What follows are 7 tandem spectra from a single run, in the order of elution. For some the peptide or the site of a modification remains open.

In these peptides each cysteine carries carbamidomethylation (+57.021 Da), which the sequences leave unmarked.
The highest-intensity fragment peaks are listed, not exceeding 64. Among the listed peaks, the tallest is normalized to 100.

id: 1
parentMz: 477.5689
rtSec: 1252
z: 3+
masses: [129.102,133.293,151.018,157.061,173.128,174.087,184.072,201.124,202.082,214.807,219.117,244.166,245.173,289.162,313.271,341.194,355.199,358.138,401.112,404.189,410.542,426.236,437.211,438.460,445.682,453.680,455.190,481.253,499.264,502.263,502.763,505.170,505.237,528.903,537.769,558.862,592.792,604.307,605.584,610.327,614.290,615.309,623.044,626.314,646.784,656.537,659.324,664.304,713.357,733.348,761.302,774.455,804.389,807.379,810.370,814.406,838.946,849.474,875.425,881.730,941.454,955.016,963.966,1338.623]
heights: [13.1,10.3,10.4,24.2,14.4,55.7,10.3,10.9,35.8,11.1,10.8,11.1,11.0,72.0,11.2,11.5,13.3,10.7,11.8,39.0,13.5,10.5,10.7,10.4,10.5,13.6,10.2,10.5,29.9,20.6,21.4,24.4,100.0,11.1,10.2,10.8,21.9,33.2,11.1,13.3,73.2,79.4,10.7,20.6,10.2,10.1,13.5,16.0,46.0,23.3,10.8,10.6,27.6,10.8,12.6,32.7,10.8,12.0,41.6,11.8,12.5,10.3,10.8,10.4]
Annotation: 173.128 -> internal-VT-CO, 174.087 -> a2, 184.072 -> b2-H2O, 201.124 -> internal-VT, 202.082 -> b2, 289.162 -> y2, 355.199 -> internal-PEK, 404.189 -> y3, 410.542 -> y11^3, 426.236 -> internal-PEKA, 502.263 -> y9^2, 502.763 -> y9^2+i, 505.237 -> y4, 604.307 -> y5, 615.309 -> y11^2, 626.314 -> internal-PEKAAE, 733.348 -> y6, 804.389 -> y7, 810.370 -> b8-NH3, 875.425 -> y8
Possible identities:
#1 NSPEKAAEVTDNR - high, 99%
Taxon: Dehalococcoides mccartyi
Another precursor seems to contribute: NDQM[+15.9949]ITVDGTHGK (3+), giving 341.194 -> y3, 358.138 -> b3, 499.264 -> y5, 505.170 -> b4, 614.290 -> y6, 713.357 -> y7, 814.406 -> y8

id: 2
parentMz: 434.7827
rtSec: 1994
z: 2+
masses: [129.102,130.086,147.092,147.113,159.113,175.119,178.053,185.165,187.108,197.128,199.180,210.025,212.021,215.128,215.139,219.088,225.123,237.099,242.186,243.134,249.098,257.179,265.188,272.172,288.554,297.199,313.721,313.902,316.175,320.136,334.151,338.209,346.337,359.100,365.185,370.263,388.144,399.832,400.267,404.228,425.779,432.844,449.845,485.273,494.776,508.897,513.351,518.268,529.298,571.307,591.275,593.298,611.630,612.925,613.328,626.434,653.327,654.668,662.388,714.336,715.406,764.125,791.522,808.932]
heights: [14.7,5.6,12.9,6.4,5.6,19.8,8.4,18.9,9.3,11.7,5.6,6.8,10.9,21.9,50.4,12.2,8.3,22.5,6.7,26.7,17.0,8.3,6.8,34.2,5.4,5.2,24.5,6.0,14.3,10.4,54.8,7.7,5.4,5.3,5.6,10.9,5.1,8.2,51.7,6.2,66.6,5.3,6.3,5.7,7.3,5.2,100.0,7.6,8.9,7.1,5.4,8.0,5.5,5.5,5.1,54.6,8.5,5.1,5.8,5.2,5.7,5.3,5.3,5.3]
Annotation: 175.119 -> y1, 215.139 -> a2, 225.123 -> b2-H2O, 242.186 -> internal-LK, 243.134 -> b2, 257.179 -> y4^2, 272.172 -> y2, 313.721 -> y5^2, 338.209 -> b3-H2O, 370.263 -> y6^2, 400.267 -> y3, 425.779 -> precursor-H2O^2, 513.351 -> y4, 626.434 -> y5
Possible identities:
#1 ELILKPR - fairly high, 95%

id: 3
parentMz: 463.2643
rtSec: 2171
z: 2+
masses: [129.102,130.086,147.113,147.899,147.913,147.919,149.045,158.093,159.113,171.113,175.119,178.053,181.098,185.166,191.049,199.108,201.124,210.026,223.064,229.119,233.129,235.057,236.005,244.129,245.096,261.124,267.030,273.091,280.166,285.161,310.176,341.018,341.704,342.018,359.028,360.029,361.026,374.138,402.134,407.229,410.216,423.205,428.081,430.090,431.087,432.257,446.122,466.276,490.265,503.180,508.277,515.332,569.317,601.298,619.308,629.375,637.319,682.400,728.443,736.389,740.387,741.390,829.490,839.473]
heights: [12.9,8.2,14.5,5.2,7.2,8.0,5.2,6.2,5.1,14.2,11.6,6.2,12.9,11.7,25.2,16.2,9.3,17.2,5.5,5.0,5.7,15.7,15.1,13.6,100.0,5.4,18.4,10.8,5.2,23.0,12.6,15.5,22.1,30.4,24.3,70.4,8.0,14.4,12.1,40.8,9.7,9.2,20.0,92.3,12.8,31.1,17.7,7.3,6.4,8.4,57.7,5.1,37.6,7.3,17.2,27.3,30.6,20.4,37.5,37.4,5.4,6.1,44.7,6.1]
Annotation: 158.093 -> y1-NH3, 175.119 -> y1, 244.129 -> b3, 285.161 -> y5^2, 341.704 -> y6^2, 432.257 -> y4, 569.317 -> y5, 682.400 -> y6
Possible identities:
#1 SGVLHGLSR - medium, 65%
#2 something unlisted - very low, 35%
Another precursor seems to contribute: PTVNQLVR (2+), giving 199.108 -> b2, 515.332 -> y4, 629.375 -> y5, 728.443 -> y6, 829.490 -> y7

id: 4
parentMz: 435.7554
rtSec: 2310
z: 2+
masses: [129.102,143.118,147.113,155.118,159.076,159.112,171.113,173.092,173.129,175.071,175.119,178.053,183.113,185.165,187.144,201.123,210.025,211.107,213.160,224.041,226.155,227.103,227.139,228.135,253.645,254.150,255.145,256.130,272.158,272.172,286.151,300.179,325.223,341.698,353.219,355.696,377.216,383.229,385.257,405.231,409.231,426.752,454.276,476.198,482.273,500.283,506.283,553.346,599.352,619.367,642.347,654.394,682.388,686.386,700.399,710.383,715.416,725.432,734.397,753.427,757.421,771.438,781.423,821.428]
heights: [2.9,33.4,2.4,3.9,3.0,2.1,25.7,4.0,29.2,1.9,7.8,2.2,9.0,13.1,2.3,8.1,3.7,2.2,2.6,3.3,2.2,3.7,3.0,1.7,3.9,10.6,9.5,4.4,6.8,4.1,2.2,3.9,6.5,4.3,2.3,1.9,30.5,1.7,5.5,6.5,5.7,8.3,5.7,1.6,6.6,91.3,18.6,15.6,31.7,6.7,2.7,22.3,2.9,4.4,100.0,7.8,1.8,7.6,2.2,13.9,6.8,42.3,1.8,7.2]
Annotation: 143.118 -> a1, 171.113 -> b1, 173.129 -> internal-TV-CO, 175.119 -> y1, 183.113 -> internal-TV-H2O, 201.123 -> internal-TV, 227.103 -> internal-PE, 227.139 -> b4-NH3^2, 254.150 -> b2-H2O, 272.158 -> b2, 286.151 -> y2-H2O, 300.179 -> y5^2, 341.698 -> y6-H2O^2, 353.219 -> b3-H2O, 426.752 -> precursor-H2O^2, 482.273 -> y4-H2O, 500.283 -> y4, 599.352 -> y5, 682.388 -> y6-H2O, 700.399 -> y6
Possible identities:
#1 [+42.0106]-KTVVPER - very low, 30%
#2 K[+42.0106]TVVPER - very low, 15%
#3 something unlisted - low, 55%

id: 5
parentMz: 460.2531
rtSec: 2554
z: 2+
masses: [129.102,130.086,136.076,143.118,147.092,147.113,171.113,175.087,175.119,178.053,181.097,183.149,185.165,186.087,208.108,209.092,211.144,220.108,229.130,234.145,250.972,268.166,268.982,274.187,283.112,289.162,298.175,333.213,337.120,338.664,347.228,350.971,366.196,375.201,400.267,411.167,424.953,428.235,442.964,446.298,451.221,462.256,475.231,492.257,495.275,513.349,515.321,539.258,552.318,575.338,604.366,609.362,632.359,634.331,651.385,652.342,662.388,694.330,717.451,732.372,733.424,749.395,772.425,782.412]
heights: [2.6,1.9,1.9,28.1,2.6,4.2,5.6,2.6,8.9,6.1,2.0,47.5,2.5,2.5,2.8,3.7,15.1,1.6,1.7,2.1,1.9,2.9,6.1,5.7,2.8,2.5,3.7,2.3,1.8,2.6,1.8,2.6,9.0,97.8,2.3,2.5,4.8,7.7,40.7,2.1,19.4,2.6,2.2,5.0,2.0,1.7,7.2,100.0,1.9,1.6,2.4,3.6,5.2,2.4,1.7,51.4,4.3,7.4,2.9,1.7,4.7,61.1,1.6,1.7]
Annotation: 136.076 -> Imm-Y, 143.118 -> a2, 171.113 -> b2, 175.119 -> y1, 183.149 -> internal-LP-CO, 211.144 -> internal-LP, 268.166 -> b3, 289.162 -> y2, 298.175 -> internal-PLS, 366.196 -> y6-H2O^2, 375.201 -> y6^2, 539.258 -> y4, 634.331 -> y5-H2O, 652.342 -> y5, 732.372 -> y6-NH3, 749.395 -> y6
Possible identities:
#1 GLPLSYNR - medium, 80%
#2 something unlisted - very low, 20%
Another precursor seems to contribute: GGAAFPTGLK (2+), giving 147.113 -> y1, 186.087 -> b3, 515.321 -> y5, 662.388 -> y6, 733.424 -> y7

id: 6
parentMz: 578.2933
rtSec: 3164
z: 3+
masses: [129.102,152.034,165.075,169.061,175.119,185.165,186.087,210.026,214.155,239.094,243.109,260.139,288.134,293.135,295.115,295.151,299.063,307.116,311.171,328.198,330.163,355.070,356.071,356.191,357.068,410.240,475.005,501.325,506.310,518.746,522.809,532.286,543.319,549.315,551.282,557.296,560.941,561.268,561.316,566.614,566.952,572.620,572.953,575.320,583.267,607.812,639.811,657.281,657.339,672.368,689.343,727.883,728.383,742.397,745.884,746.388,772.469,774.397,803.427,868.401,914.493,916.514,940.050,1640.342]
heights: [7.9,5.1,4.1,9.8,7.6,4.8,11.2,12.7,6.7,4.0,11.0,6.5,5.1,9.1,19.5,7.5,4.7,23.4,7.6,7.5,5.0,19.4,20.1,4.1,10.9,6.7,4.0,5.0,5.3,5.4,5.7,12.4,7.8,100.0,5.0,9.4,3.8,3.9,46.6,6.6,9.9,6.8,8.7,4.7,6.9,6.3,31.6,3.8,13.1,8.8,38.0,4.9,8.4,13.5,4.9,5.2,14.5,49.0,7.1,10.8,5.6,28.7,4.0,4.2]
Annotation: 169.061 -> b2-NH3, 175.119 -> y1, 186.087 -> b2, 243.109 -> b3, 328.198 -> a4, 356.191 -> b4, 501.325 -> y4, 518.746 -> y9^2, 572.620 -> precursor-NH3^3, 572.953 -> precursor-NH3^3+i, 583.267 -> y10^2, 607.812 -> y11-CH4SO^2, 639.811 -> y11^2, 689.343 -> y12^2, 742.397 -> y14-CH4SO^2, 745.884 -> y13^2, 746.388 -> y13^2+i, 774.397 -> y14^2
Possible identities:
#1 GQGLVLETDM[+15.9949]GDGRLR - high, 99%
Taxon: Dehalococcoides mccartyi

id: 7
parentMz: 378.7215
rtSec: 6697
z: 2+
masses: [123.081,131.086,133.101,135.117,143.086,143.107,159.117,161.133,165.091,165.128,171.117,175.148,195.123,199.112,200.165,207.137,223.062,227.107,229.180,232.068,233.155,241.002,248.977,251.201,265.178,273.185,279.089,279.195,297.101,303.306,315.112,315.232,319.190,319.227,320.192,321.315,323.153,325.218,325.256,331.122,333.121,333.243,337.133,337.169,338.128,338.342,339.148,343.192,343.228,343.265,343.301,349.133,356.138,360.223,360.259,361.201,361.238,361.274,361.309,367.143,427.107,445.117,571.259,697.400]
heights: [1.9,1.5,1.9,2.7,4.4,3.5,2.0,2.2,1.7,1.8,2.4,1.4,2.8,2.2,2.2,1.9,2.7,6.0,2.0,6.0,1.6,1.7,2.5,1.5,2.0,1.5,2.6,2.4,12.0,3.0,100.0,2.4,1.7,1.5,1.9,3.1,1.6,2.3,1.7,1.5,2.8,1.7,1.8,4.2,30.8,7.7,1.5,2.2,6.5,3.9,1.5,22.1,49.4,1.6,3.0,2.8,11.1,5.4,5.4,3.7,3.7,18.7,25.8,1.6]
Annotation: no assignments
Possible identities: unknown

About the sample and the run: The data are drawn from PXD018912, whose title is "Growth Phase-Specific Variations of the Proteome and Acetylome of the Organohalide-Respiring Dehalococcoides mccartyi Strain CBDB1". The specimen is from Dehalococcoides mccartyi CBDB1. Urea lysis with freeze/thaw and sonication, DTT/IAA, trypsin digestion, C18 desalting; acetyl-lysine peptides enriched with PTMScan antibody beads; nanoLC C18 100 min gradient, Orbitrap Fusion or Q Exactive HF, HCD data-dependent acquisition. Conditions of this sample: strain: CBDB1; material: cells; medium: carbonate-buffered synthetic medium with acetate, hydrogen and 1,2,3-trichlorobenzene. The protease here was trypsin.